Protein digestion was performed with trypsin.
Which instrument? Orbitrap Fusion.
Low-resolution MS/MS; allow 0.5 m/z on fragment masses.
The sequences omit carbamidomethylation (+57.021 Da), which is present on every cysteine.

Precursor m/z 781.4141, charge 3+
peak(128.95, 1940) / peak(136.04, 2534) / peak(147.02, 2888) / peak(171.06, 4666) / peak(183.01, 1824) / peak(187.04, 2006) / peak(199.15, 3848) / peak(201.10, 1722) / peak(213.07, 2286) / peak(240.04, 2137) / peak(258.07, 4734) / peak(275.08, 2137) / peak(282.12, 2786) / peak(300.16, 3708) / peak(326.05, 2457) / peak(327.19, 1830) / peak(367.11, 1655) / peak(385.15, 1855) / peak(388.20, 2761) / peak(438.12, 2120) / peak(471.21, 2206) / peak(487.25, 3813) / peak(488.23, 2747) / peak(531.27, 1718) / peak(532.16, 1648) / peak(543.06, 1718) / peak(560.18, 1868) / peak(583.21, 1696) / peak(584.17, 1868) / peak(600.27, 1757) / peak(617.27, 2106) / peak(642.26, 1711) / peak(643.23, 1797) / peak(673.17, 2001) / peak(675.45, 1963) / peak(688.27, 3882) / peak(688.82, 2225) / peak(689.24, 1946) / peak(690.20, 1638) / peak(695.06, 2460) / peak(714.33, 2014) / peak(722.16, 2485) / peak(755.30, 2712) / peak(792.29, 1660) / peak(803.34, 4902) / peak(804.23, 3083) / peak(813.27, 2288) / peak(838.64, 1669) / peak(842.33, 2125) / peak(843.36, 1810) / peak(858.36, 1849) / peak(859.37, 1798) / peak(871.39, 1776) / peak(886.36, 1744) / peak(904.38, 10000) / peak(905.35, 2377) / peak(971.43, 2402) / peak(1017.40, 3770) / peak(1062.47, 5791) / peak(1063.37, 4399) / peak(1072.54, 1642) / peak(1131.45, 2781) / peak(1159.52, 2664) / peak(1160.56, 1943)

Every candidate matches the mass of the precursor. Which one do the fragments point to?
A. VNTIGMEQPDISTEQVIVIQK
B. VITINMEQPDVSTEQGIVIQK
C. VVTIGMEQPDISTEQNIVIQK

C, peptide VVTIGMEQPDISTEQNIVIQK. Totals of matched b and y ions: 5 for A, 6 for B and 14 for C.

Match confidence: very strong
Fragment assignments: y2-NH3 = 258.07 | a2 = 171.06 | b2 = 199.15 | y4 = 487.25 | b3 = 300.16 | y1 = 147.02 | b3-H2O = 282.12 | y3 = 388.20 | y10 = 1159.52 | y8 = 971.43 | y2 = 275.08 | y7 = 842.33 | y6 = 714.33 | y10 iso1 = 1160.56 | b8 = 858.36 | y15++ = 871.39 | y5 = 600.27 | y9 = 1072.54